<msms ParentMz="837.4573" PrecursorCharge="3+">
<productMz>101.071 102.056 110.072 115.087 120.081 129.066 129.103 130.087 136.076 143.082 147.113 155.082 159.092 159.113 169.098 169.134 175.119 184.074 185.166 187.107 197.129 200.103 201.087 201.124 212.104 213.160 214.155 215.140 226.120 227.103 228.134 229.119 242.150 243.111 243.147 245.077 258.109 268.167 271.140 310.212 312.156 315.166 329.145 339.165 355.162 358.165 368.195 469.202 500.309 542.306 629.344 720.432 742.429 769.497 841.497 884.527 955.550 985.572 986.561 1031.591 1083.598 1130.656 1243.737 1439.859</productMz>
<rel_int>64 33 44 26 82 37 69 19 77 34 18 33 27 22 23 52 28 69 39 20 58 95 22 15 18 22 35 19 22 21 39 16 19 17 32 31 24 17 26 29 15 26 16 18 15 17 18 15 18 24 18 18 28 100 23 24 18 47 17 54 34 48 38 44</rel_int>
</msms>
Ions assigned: no assignments
Best candidate: unassigned
Measured neutral mass: 2509.350 Da

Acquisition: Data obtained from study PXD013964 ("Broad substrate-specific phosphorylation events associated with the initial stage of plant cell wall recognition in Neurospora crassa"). Taxonomy: Neurospora crassa. The sample: strain: FGSC 2489; genotype: wild type; medium: Vogel's salts, pre-grown on 2% sucrose; treatment: D-galacturonic acid + L-rhamnose; dose: 1 mM each; time: 2 minute. Proteolysis was carried out with trypsin. MS/MS acquired on Q Exactive.